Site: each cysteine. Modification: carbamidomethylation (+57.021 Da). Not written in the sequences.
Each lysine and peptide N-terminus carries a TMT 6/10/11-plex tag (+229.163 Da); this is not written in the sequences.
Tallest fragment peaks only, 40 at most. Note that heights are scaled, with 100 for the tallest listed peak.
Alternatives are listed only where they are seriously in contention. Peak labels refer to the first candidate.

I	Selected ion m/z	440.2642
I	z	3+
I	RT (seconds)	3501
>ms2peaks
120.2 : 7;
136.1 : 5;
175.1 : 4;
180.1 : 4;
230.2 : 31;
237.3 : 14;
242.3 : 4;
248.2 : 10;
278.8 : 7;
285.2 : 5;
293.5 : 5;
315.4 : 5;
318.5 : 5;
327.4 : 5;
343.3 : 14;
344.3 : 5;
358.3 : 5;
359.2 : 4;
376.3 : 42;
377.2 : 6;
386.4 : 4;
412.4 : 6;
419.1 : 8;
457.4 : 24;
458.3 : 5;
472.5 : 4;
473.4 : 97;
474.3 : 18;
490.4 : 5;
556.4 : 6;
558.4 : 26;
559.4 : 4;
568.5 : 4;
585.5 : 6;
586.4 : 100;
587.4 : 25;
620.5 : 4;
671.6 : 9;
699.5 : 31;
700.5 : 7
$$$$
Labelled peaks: y1 at 175.1, y4^2 at 237.3, y5 at 586.4, y6 at 699.5, b3 at 620.5, y4 or b2 at 473.4, imm F at 120.2, y5 isotope at 587.4, y6 isotope at 700.5
Best match: ENFLLARAR (70%)

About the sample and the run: The sample under study is from Homo sapiens. Digestion: trypsin. Which instrument and fragmentation? Orbitrap Fusion and HCD. MS2 resolution: low (0.5 m/z tolerance).